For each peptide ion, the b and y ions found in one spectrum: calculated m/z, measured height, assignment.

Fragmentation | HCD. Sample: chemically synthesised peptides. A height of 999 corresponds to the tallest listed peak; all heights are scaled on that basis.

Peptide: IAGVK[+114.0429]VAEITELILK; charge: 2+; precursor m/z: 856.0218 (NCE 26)
147.113	70	y1
185.128	60	b2
242.150	120	b3
260.197	180	y2
341.218	120	b4
373.281	100	y3
486.365	70	y4
498.298	80	b9^2
583.356	370	b5
615.408	60	y5
669.885	80	b12^2
682.425	470	b6
685.916	450	y11^2
716.455	180	y6
726.427	40	b13^2
735.451	200	y12^2
753.462	150	b7
763.961	999	y13^2
799.480	460	y14^2
829.539	130	y7
882.504	60	b8
958.582	260	y8
995.588	90	b9
1029.619	859	y9
1096.636	40	b10
1128.688	789	y10
1225.679	40	b11
1338.763	110	b12
1370.825	500	y11
1451.847	110	b13
1526.915	40	y13

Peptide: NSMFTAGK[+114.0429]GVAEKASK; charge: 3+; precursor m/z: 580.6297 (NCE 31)
147.113	150	y1
202.082	380	b2
234.145	70	y2
305.182	50	y3
333.123	190	b3
395.227	40	y8^2
433.277	80	y4
544.807	280	y10^2
562.320	90	y5
580.325	679	y11^2
630.849	639	y12^2
633.357	240	y6
704.383	999	y13^2
732.425	40	y7
769.903	649	y14^2
789.446	290	y8
813.419	230	y15^2
1031.584	60	y9
1088.606	100	y10
1159.643	60	y11
1260.691	60	y12

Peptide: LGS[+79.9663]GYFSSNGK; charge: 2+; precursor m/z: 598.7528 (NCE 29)
147.113	120	y1
171.113	180	b2
204.134	120	y2
318.177	160	y3
338.111	110	b3
405.209	190	y4
492.241	579	y5
639.310	999	y6
802.373	220	y7
859.394	250	y8
1026.393	80	y9
1083.414	110	y10

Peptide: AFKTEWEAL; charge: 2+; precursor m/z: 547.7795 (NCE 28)
132.102	929	y1
203.139	999	y2
219.113	150	b2
332.182	30	y3
347.208	50	b3
382.192	90	b6^2
446.714	260	b7^2
448.255	70	b4
482.232	90	b8^2
518.261	50	y4
577.298	230	b5
763.377	390	b6
876.446	460	y7
892.420	939	b7
963.457	559	b8
1023.515	40	y8

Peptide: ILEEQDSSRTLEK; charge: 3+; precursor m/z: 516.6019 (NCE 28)
147.113	70	y1
227.175	120	b2
276.155	20	y2
410.730	30	y7^2
532.273	70	y9^2
596.794	180	y10^2
661.315	999	y11^2
717.857	599	y12^2
820.452	50	y7
935.479	40	y8
1063.538	20	y9
1192.580	20	y10

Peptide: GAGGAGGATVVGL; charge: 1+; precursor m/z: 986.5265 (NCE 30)
186.087	138	b3
243.109	241	b4
288.192	344	y3
314.146	689	b5
371.167	655	b6
428.189	413	b7
488.308	172	y5
499.226	689	b8
600.274	758	b9
699.342	999	b10
798.410	482	b11
855.432	138	b12

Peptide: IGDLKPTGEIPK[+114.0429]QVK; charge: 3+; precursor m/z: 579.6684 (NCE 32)
147.113	110	y1
171.113	110	b2
286.140	120	b3
357.219	400	y5^2
374.240	50	y3
399.224	30	b4
456.245	60	b9^2
527.319	50	b5
605.843	80	y10^2
616.378	90	y4
669.891	80	y11^2
713.430	999	y5
726.433	30	y12^2
782.441	50	b8
783.946	40	y13^2
812.457	180	y14^2
826.515	60	y6
911.483	519	b9
1024.567	90	b10
1210.679	300	y10

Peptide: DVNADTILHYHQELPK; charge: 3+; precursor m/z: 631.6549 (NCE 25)
215.103	160	b2
244.166	50	y2
329.146	60	b3
357.250	10	y3
400.183	30	b4
526.270	10	y8^2
582.812	30	y9^2
639.354	20	y10^2
689.878	50	y11^2
747.391	240	y12^2
751.410	20	y6
782.910	260	y13^2
839.931	999	y14^2
1051.532	30	y8